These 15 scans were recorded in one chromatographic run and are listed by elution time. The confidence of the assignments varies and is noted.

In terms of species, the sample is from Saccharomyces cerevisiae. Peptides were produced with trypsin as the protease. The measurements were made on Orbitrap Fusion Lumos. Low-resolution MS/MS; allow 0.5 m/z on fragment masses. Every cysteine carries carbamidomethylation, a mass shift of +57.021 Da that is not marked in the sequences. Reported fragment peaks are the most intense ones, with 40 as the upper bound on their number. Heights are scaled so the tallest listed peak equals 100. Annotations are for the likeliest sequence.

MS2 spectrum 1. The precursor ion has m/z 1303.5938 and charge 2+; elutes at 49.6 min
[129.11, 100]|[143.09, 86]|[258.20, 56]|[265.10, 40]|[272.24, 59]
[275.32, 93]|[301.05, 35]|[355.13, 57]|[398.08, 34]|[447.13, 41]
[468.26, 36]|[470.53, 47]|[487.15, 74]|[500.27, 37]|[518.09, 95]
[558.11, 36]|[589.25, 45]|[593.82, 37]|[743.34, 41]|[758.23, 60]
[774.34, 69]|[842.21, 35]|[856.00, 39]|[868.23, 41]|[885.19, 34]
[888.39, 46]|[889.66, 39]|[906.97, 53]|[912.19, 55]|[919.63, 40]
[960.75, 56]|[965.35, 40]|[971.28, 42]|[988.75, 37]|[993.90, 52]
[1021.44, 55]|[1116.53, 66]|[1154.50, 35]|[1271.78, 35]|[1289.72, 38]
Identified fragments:
275.32 y2
447.13 y4
518.09 y5
589.25 y6
774.34 y8
888.39 y9
1116.53 y11
889.66 y18 2+
143.09 b2
272.24 b3
758.23 b9
129.11 y1-H2O
First choice: AAEAGETGAATSATEGDNNNNAAAGDKK
Estimated probability: 0.90

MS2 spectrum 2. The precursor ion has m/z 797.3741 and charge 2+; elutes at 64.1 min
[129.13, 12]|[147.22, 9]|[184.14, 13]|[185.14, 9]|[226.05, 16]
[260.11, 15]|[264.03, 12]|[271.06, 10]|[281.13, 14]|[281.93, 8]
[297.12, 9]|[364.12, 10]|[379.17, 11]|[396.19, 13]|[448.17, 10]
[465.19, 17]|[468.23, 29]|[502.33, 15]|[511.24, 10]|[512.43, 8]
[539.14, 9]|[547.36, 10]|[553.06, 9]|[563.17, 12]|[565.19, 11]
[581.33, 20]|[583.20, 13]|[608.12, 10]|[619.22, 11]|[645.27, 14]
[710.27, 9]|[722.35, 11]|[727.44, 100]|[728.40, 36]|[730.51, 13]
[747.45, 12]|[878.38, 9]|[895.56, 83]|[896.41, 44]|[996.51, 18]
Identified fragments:
147.22 y1
260.11 y2
502.33 y4
727.44 y6
895.56 y8
996.51 y9
511.24 b4
129.13 y1-H2O
379.17 b3-H2O
581.33 b5-NH3
728.40 y6 iso1
896.41 y8 iso1
First choice: QT[Phospho]SNSTPAPQNQIK
Estimated probability: 0.55
Other candidates: QTS[Phospho]NSTPAPQNQIK (prob. 0.35); QTSNS[Phospho]TPAPQNQIK (prob. 0.05)
The doubt is over which residue is modified.

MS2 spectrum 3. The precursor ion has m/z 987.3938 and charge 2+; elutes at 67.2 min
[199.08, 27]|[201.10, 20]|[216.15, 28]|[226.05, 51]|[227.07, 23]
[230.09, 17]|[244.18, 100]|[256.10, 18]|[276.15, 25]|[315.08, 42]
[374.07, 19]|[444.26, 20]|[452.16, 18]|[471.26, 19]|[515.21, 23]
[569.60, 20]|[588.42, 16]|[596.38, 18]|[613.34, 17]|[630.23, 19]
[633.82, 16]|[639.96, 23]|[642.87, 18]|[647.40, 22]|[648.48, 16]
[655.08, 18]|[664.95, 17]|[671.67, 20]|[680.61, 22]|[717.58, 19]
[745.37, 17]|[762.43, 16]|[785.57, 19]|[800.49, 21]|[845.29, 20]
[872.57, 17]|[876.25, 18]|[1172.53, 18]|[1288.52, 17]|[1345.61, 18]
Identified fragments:
276.15 y2
647.40 y6
762.43 y7
876.25 y8
244.18 b2
315.08 b3
444.26 b4
588.42 b6
515.21 y5-H2O
745.37 y7-NH3
1288.52 y12-H3PO4
1345.61 y13-H3PO4
226.05 b2-H2O
216.15 a2
First choice: NEAESGVS[Phospho]EDNDNGSLEK
Estimated probability: 0.90
Other candidates: NEAES[Phospho]GVSEDNDNGSLEK (prob. 0.10)
The doubt is over which residue is modified.

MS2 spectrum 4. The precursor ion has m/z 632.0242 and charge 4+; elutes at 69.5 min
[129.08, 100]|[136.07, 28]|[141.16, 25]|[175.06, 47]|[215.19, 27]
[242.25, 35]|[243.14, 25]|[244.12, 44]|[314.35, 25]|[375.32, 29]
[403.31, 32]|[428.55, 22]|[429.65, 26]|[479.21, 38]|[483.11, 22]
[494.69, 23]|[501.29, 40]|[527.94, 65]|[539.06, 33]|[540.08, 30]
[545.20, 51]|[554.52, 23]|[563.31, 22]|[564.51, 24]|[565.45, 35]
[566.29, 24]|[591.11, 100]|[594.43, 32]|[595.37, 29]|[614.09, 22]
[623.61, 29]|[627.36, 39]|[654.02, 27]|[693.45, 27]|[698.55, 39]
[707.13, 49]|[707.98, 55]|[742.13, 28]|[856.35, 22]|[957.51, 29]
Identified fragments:
175.06 y1
403.31 y3
627.36 y5
314.35 y5 2+
856.35 y7
957.51 y8
479.21 y8 2+
594.43 y10 2+
527.94 y13 3+
242.25 b2
693.45 y12-H3PO4 2+
First choice: IKMEAEENPS[Phospho]ETETNDSHLDR
Estimated probability: 0.80
Other candidates: IKMEAEENPSET[Phospho]ETNDSHLDR (prob. 0.20)
The doubt is over which residue is modified.

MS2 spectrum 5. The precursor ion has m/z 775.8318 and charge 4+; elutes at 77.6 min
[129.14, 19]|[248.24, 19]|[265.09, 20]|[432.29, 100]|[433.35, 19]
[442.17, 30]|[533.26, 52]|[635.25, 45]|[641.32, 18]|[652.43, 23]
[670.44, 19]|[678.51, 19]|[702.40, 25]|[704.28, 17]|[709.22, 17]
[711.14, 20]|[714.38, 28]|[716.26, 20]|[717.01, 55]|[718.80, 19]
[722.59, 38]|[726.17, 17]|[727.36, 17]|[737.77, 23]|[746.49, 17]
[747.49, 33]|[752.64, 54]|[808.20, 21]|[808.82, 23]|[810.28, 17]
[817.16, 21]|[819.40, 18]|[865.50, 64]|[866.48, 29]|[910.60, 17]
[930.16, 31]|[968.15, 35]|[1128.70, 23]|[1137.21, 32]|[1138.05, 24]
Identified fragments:
248.24 y2
432.29 y4
533.26 y5
747.49 y7
442.17 b4
641.32 b6
635.25 b11 2+
716.26 b12 2+
808.82 b14-H3PO4 2+
930.16 b16-H3PO4 2+
1128.70 b19-H3PO4 2+
129.14 a1 or y1-H2O
865.50 b15-H3PO4 2+ or b8-NH3
433.35 y4 iso1
First choice: RVADAQIQRETYDS[Phospho]NES[Phospho]DDDVTPSTK
Estimated probability: 0.70
Other candidates: RVADAQIQRET[Phospho]YDSNES[Phospho]DDDVTPSTK (prob. 0.10)
The doubt is over which residue is modified.

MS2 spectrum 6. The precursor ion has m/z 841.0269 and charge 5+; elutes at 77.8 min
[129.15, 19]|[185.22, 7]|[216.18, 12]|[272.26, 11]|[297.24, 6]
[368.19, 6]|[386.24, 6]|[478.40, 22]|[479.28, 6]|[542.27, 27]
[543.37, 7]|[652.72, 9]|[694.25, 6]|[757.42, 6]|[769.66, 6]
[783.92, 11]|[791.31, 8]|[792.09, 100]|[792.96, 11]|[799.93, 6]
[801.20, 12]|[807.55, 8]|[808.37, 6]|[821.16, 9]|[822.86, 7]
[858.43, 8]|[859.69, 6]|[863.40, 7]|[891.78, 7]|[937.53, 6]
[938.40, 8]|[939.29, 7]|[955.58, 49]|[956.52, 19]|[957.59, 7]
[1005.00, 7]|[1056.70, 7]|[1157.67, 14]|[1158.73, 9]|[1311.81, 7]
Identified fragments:
542.27 y5
757.42 y7
858.43 y8
955.58 y9
478.40 y9 2+
1056.70 y10
1157.67 y11
792.09 y22 3+
216.18 b2
694.25 b6
807.55 b7
863.40 b24 3+
937.53 y9-H2O
938.40 y9-NH3
386.24 b4-H3PO4
801.20 b22-H2O 3+
652.72 b13-H3PO4 2+ or b12 2+
543.37 y5 iso1
956.52 y9 iso1
1158.73 y11 iso1
First choice: SKTS[Phospho]PIISTAHTPQQVAQS[Phospho]PKAPAQETVTTPTSKPAQAR
Estimated probability: 0.40
Other candidates: SKTS[Phospho]PIISTAHT[Phospho]PQQVAQSPKAPAQETVTTPTSKPAQAR (prob. 0.15); SKT[Phospho]SPIISTAHTPQQVAQS[Phospho]PKAPAQETVTTPTSKPAQAR (prob. 0.05); SKTS[Phospho]PIIS[Phospho]TAHTPQQVAQSPKAPAQETVTTPTSKPAQAR (prob. 0.05)
The doubt is over which residue is modified.

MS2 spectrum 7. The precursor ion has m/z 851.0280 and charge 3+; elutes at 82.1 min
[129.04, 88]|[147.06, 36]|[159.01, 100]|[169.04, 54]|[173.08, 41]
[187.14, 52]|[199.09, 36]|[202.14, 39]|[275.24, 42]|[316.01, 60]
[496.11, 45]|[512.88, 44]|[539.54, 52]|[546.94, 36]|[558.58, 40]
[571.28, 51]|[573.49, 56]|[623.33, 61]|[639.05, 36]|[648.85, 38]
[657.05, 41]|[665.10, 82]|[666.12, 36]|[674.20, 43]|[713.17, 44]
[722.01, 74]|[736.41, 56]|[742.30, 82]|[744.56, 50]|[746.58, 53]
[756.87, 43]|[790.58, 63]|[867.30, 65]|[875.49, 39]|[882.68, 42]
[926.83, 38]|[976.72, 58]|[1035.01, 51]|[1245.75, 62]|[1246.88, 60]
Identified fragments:
147.06 y1
275.24 y2
746.58 y7
875.49 y8
1245.75 y12
623.33 y12 2+
187.14 b2
665.10 y13-H3PO4 2+
1246.88 y12 iso1
First choice: DAQGEES[Phospho]TINT[Phospho]PTGDESGEVVKK
Estimated probability: 0.55
Other candidates: DAQGEEST[Phospho]INT[Phospho]PTGDESGEVVKK (prob. 0.30); DAQGEES[Phospho]T[Phospho]INTPTGDESGEVVKK (prob. 0.05)
The doubt is over which residue is modified.

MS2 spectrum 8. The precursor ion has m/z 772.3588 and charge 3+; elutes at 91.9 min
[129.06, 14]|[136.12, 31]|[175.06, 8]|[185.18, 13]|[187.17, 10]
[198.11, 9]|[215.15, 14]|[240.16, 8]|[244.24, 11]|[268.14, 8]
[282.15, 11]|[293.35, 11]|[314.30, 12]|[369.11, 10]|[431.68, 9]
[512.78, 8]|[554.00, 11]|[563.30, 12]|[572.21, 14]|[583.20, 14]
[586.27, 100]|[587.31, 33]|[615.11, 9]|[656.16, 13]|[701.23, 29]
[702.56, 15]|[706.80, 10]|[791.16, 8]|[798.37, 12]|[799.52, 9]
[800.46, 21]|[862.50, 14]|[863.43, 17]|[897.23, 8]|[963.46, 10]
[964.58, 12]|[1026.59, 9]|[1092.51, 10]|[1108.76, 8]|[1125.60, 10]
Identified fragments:
175.06 y1
586.27 y5
800.46 y7
963.46 y8
1092.51 y9
1108.76 y18 2+
215.15 b2
314.30 b3
572.21 b5
964.58 b16 2+
863.43 y14-H2O 2+
1125.60 b10-H3PO4
187.17 a2
701.23 y6 or y17 3+
136.12 immonium Y
587.31 y5 iso1
First choice: VDVEEKS[Phospho]QEVEYVDPTVNR
Estimated probability: 0.99

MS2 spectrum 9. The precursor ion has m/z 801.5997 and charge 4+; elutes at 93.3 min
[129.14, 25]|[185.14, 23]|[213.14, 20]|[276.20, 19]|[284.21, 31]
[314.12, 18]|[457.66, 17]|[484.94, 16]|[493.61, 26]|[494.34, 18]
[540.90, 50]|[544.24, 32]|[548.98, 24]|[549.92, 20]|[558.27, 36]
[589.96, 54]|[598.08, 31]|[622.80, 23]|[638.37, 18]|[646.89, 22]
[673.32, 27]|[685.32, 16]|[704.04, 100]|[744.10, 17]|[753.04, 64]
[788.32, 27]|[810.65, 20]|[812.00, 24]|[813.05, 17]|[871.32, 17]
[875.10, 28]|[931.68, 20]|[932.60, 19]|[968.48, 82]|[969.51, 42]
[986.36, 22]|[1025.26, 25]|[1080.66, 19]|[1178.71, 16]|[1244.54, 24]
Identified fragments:
284.21 y2
968.48 y10
484.94 y10 2+
548.98 y11 2+
753.04 y14 2+
810.65 y15 2+
540.90 y15 3+
931.68 y17 2+
544.24 b5
673.32 b6
788.32 b7
129.14 y1-H2O
986.36 b9-H3PO4
493.61 b9-H3PO4 2+
558.27 b10-H3PO4 2+
1244.54 b11-H3PO4
622.80 b11-H3PO4 2+ or y12 2+
744.10 b13-H3PO4 2+ or y14-H2O 2+
871.32 b8-H3PO4 or y9
875.10 y16 2+ or b15-H3PO4 2+
969.51 y10 iso1
First choice: ARSNDEDT[Phospho]DEELEDFNFKPGSSGIADHK
Estimated probability: 0.99

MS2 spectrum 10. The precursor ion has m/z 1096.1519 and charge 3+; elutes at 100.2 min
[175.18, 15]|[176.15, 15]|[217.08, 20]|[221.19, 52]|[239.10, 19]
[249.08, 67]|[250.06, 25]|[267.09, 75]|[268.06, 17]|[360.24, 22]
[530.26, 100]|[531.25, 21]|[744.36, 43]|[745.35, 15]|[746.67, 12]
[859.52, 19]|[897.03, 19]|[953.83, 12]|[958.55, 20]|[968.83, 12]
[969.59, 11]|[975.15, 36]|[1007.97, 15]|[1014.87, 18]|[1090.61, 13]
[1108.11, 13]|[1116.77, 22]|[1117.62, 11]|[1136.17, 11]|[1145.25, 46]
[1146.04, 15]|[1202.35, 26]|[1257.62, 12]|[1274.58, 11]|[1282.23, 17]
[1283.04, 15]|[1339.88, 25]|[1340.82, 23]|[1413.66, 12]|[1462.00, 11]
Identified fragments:
175.18 y1
530.26 y5
744.36 y7
859.52 y8
958.55 y9
267.09 b2
1257.62 y12-H3PO4
897.03 y16-H3PO4 2+
953.83 y17-H3PO4 2+
1108.11 y19-H2O 2+
1145.25 y21-H3PO4 2+
1202.35 y22-H3PO4 2+
1282.23 y23-H3PO4 2+
1339.88 y24-H3PO4 2+
249.08 b2-H2O
239.10 a2
975.15 y25 3+ or y26-H3PO4 3+
1116.77 y20-H3PO4 2+ or y19 2+
1462.00 y25 2+ or y26-H3PO4 2+
531.25 y5 iso1
745.35 y7 iso1
First choice: EHPFDCNGPTQIYRSES[Phospho]TEVDVDGNAIR
Estimated probability: 0.45
Other candidates: EHPFDCNGPTQIYRSEST[Phospho]EVDVDGNAIR (prob. 0.35); EHPFDCNGPTQIYRS[Phospho]ESTEVDVDGNAIR (prob. 0.20)
The doubt is over which residue is modified.

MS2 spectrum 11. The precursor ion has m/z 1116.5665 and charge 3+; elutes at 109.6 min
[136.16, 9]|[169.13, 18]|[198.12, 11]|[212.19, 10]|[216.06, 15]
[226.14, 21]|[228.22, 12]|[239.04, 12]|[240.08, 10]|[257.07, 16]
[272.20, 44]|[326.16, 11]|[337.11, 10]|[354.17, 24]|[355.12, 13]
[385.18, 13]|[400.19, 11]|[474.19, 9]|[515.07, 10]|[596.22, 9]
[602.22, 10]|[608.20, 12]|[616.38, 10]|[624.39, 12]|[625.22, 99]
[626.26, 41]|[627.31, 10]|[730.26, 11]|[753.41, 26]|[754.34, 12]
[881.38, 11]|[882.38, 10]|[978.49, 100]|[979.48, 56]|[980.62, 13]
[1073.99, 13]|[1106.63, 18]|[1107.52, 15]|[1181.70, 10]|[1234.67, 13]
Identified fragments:
272.20 y2
400.19 y3
625.22 y5
753.41 y6
881.38 y7
978.49 y8
1106.63 y9
1234.67 y10
216.06 b2
198.12 b2-H2O
326.16 b3-H2O
626.26 y5 iso1
754.34 y6 iso1
979.48 y8 iso1
1107.52 y9 iso1
First choice: NTQPVASFNPSLPTFQQQQQQPQQPQQPR
Estimated probability: 0.90

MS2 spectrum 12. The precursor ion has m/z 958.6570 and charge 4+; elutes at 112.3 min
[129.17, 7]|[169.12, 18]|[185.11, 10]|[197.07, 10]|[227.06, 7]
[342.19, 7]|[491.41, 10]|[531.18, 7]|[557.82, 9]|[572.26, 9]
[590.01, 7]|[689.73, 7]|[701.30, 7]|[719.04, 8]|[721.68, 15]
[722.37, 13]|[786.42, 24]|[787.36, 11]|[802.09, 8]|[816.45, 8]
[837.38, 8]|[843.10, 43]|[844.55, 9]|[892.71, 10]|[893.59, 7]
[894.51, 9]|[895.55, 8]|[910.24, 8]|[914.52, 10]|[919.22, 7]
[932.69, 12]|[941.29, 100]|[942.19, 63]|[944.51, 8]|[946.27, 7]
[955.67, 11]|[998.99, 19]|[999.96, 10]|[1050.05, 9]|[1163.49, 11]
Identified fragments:
491.41 y4
722.37 y12 2+
786.42 y13 2+
843.10 y14 2+
892.71 y15 2+
941.29 y16 2+
998.99 y17 2+
531.18 b5
689.73 b12 2+
919.22 b16 2+
1163.49 y20 2+ or y30 3+
First choice: DDNEGEDDEEDDEDDVDPVIENENIPLRDTTNR
Estimated probability: 0.90

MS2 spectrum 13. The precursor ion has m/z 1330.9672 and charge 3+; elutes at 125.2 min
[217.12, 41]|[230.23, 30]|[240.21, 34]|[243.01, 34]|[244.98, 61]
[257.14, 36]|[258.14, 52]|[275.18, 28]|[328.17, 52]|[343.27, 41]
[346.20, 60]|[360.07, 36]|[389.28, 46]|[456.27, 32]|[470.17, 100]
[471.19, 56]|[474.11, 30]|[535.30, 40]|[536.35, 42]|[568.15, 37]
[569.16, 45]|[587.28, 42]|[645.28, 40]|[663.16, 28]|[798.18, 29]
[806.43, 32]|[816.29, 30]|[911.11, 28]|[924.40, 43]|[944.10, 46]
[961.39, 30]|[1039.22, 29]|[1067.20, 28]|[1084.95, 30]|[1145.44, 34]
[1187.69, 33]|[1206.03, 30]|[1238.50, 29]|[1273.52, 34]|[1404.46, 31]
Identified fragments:
275.18 y2
535.30 y4
663.16 y5
1238.50 y21 2+
258.14 b2
961.39 b8
1187.69 b10
257.14 y2-H2O
470.17 b4-H2O
230.23 a2
First choice: QEDDPFTQLINQSSANTQNQQAHQQESPYQFLQK
Estimated probability: 0.60

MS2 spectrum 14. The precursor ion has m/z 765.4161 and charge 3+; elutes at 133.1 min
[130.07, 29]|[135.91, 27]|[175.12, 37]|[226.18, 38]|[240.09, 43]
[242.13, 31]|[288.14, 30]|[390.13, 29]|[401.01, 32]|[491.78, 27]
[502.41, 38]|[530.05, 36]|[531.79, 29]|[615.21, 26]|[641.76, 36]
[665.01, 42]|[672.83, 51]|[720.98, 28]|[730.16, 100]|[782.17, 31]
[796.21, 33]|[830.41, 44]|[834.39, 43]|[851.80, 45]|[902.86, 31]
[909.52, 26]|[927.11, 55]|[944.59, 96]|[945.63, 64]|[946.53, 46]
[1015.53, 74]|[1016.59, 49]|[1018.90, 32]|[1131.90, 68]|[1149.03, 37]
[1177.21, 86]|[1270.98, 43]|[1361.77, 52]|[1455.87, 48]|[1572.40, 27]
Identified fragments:
175.12 y1
288.14 y2
502.41 y4
615.21 y5
830.41 y7
944.59 y8
1015.53 y9
796.21 b7
909.52 b8
945.63 y8 iso1
1016.59 y9 iso1
First choice: KTS[Phospho]TGLQLEQLANTNLLTIR
Estimated probability: 0.35
Other candidates: KT[Phospho]STGLQLEQLANTNLLTIR (prob. 0.30); KTST[Phospho]GLQLEQLANTNLLTIR (prob. 0.25)
The doubt is over which residue is modified.

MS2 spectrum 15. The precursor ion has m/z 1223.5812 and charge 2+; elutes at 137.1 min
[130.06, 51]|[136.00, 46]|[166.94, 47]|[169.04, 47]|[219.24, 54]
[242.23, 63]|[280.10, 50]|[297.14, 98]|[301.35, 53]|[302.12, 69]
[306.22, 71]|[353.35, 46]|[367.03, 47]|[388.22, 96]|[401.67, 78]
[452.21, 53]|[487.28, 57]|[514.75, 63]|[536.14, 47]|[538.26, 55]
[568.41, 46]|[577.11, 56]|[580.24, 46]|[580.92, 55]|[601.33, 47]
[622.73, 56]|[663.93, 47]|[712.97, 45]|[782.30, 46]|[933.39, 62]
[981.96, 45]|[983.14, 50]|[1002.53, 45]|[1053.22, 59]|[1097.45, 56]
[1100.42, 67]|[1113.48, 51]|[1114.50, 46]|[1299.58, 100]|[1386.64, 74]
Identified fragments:
301.35 y3
388.22 y4
933.39 y9
1100.42 y10
782.30 b8
1002.53 y10-H3PO4
452.21 b5-H2O
136.00 immonium Y
First choice: TSPSPAQLYSWQS[Phospho]PTLSFSGPK
Estimated probability: 0.80